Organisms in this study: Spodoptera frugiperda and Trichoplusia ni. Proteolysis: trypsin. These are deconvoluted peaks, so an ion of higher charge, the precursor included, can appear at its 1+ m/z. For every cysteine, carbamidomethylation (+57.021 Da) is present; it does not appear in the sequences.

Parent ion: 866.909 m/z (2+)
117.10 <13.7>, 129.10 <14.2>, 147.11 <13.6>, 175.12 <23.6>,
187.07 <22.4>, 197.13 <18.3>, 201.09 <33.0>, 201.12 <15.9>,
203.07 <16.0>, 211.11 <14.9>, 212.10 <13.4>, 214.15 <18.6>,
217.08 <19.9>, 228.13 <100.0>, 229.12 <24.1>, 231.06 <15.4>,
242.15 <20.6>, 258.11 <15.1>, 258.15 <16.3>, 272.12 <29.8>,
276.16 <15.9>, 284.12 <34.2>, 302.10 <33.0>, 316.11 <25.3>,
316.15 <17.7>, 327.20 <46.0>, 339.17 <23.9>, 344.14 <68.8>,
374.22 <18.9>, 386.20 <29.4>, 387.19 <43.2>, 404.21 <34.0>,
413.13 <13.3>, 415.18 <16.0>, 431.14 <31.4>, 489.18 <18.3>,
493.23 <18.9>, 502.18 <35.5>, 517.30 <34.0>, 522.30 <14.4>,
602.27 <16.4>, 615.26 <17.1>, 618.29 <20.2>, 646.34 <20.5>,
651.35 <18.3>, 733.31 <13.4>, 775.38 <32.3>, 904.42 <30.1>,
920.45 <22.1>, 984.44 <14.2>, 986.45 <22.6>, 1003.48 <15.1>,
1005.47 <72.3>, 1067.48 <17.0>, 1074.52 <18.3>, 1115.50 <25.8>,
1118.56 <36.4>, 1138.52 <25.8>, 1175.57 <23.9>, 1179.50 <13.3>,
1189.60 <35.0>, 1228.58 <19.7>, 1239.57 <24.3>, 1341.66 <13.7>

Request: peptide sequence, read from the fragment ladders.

The precursor has m/z 866.909 and charge 2+, which gives a neutral mass of 1731.803 Da.

y series read C-terminus first; origin at water plus a proton (19.018):
y1 147.11: +128.09 = K
y2 276.16: +129.05 = E
y3 404.21: +128.05 = Q
y4 517.30: +113.09 = L/I
y5 646.34: +129.04 = E
y6 775.38: +129.04 = E
y7 904.42: +129.04 = E
y8 1005.47: +101.05 = T
y9 1118.56: +113.09 = L/I
y10 1189.60: +71.04 = A
From the final y ion to the whole peptide (MH+): 543.21 = unidentified residues

Series: b; read from: N-terminus; start: a proton (1.007):
b2 229.12: +228.11 = a mass that would fit D + L/I, or E + V, or M + P
b3 344.14: +115.02 = D
b4 415.18: +71.04 = A
b6 615.26: +200.08 = a mass that would fit A + E

b 415.18 plus y 1189.60 differs from the neutral mass plus two protons by 129.04 = E

The steps fix {228.11}DAEALTEEELQEK, where a mass stands for residues that they leave open. Each L may be isoleucine.

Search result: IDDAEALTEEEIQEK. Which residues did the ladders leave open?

228.11: ID, 228.111 by calculation
Total: 1731.805 Da calculated, 1731.803 Da from the precursor.

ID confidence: 99%
Interpreted peaks: {"129.10": "y1-H2O", "147.11": "y1", "201.12": "a2", "211.11": "b2-H2O", "229.12": "b2", "258.15": "y2-H2O", "272.12": "int AEA", "276.16": "y2", "302.10": "int DDA", "316.11": "int DAE", "316.15": "a3", "344.14": "b3", "386.20": "y3-H2O", "387.19": "y3-NH3", "404.21": "y3", "415.18": "b4", "431.14": "int DDAE", "489.18": "int TEEE", "517.30": "y4", "615.26": "b6", "646.34": "y5", "775.38": "y6", "904.42": "y7", "1005.47": "y8", "1118.56": "y9", "1189.60": "y10"}